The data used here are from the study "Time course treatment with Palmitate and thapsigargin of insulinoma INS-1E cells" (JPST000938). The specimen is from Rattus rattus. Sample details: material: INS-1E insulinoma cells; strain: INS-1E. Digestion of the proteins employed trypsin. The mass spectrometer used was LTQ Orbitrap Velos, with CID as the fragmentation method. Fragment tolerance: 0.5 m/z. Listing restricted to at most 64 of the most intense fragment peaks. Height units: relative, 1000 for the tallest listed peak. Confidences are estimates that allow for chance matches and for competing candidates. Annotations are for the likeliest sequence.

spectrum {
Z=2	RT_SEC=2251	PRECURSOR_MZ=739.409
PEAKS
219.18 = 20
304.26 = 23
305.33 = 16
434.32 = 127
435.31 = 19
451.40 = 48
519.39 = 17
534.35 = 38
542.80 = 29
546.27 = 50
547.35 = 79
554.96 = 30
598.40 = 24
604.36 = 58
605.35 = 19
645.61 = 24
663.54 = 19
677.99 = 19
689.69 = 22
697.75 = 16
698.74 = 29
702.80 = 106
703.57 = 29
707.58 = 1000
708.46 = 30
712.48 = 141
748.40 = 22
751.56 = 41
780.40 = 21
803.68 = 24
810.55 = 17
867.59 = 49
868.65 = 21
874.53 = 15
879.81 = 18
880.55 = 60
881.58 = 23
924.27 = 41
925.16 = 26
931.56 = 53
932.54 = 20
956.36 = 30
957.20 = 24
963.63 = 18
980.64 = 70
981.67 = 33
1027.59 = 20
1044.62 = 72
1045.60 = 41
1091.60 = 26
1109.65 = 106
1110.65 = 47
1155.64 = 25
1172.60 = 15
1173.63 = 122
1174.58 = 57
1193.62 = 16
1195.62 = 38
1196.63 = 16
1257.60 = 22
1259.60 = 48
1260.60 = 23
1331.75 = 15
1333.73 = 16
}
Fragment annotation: 451.40 -> y1 +K[+304.2054]; 598.40 -> y2 +M[+15.9949]; 931.56 -> y5 +GFE; 1044.62 -> y6 +L; 434.32 -> b1 +[+304.2054]-E; 547.35 -> b2 +L; 604.36 -> b3 +G; 751.56 -> b4 +F; 880.55 -> b5 +E; 519.39 -> a2; 435.31 -> b1 iso1; 605.35 -> b3 iso1; 881.58 -> b5 iso1; 932.54 -> y5 iso1; 1045.60 -> y6 iso1
Sequence: [+304.2054]-ELGFEM[+15.9949]K[+304.2054]
Match confidence: 90%
Next best: none
Theoretical neutral mass: 1476.8108 Da
Explained intensity: 21%
Backbone bonds with an ion: 6 of 6
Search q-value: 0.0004
Precursor neutral mass: 1476.803 Da
Residues the ladder does not order: none